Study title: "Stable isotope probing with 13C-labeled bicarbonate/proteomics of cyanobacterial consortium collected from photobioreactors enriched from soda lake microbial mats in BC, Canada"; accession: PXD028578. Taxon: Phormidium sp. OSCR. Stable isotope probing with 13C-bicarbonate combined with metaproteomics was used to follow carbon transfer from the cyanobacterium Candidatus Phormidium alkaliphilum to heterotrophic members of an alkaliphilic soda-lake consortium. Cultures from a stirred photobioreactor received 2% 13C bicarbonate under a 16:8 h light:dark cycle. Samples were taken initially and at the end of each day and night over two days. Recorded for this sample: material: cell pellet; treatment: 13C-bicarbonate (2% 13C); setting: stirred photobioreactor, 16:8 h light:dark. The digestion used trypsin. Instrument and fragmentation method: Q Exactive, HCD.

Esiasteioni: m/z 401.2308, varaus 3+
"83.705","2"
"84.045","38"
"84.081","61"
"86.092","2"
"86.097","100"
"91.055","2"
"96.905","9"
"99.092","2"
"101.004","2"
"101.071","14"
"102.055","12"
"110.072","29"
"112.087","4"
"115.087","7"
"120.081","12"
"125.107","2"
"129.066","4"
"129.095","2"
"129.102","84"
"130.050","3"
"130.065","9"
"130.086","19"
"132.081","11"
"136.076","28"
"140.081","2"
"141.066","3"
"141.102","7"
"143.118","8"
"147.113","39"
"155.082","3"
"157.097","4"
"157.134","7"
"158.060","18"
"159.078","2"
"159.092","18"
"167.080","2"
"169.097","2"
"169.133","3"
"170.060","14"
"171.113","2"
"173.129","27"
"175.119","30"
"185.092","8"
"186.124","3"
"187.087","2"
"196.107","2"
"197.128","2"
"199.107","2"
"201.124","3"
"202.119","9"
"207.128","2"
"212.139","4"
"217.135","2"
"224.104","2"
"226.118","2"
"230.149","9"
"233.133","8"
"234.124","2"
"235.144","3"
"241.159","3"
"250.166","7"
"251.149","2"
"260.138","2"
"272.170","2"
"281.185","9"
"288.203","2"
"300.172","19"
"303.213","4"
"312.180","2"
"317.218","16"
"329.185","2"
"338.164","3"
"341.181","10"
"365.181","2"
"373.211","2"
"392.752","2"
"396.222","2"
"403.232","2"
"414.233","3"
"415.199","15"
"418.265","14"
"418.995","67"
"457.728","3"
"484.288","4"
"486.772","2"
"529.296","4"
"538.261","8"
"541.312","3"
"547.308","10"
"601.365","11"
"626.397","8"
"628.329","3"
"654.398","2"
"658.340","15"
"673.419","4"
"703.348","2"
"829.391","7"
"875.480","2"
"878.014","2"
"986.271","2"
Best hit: TKPSIQETGIK
Estimated probability: 99%
Molecular formula: C52H92N14O18
Share of listed intensity explained: 46%
Annotation:
- imm. L/I, 86.097
- y1-H2O+, 129.102
- imm. K-NH3, 84.081
- y1+, 147.113
- imm. E-H2O, 84.045
- y1-NH3+, 130.086
- y3+, 317.218
- y6-NH3+, 658.340
- imm. Q, 101.071
- y4+, 418.265
- imm. E, 102.055
- y5+, 547.308
- b2+, 230.149
- y5-H2O+, 529.296
- b2-H2O+, 212.139
- b4+, 414.233
- y4-NH3++, 201.124
- y8+, 875.480
- b4-NH3++, 199.107
- y9++, 486.772
- b4-H2O+, 396.222
- y6-H2O++, 329.185